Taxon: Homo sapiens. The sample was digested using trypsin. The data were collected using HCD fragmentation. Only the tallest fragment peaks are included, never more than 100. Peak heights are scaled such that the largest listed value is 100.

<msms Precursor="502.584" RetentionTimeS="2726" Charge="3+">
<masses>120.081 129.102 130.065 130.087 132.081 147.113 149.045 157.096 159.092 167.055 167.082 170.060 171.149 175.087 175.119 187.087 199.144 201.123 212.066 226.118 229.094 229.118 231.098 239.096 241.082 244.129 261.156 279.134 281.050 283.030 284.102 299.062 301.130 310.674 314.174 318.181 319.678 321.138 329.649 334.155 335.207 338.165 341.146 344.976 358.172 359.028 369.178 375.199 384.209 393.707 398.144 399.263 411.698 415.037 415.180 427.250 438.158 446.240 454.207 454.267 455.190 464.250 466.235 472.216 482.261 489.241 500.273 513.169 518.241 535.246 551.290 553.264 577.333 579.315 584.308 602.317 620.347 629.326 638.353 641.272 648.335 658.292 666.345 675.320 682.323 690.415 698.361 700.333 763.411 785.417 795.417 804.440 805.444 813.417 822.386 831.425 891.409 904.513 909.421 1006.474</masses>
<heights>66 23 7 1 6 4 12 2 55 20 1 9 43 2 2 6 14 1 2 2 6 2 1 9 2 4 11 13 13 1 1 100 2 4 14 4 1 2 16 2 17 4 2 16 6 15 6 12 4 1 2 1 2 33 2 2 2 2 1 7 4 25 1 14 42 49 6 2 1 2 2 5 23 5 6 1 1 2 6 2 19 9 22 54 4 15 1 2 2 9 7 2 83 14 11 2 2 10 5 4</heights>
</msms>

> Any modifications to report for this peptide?
No reportable modification.

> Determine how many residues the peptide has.
The peptide is 12 residues long.

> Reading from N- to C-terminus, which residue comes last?
It is lysine (K).

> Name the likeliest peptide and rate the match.
EEKLPSFWNNNK
Est. probability: 0.99

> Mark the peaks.
120.081 (F immonium); 129.102 (y(1)-H2O); 130.087 (y(1)-NH3); 147.113 (y(1)); 159.092 (W immonium); 231.098 (a(2)); 241.082 (b(2)-H2O); 244.129 (y(2)-NH3); 261.156 (y(2)); 329.649 (y(5)-NH3^2+); 338.165 (y(5)^2+); 358.172 (y(3)-NH3); 369.178 (b(3)-H2O); 375.199 (y(3)); 411.698 (y(6)^2+); 472.216 (y(4)-NH3); 482.261 (b(4)-H2O); 489.241 (y(4)); 500.273 (b(4)); 518.241 (PSFW internal); 579.315 (b(5)-H2O); 658.292 (y(5)-NH3); 666.345 (b(6)-H2O); 675.320 (y(5)); 813.417 (b(7)-H2O); 822.386 (y(6)); 831.425 (b(7)); 891.409 (y(7)-H2O); 909.421 (y(7)); 1006.474 (y(8))

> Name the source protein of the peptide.
Carboxypeptidase M (CPM, P14384), residues 290 to 301.

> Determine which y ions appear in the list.
y1, y2, y3, y4, y5, y6, y7 and y8.

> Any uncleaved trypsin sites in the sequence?
Yes, 1: after K3.

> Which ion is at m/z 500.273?
The peak at m/z 500.273 is assigned to b(4), which represents the first 4 residues (EEKL), charge 1+.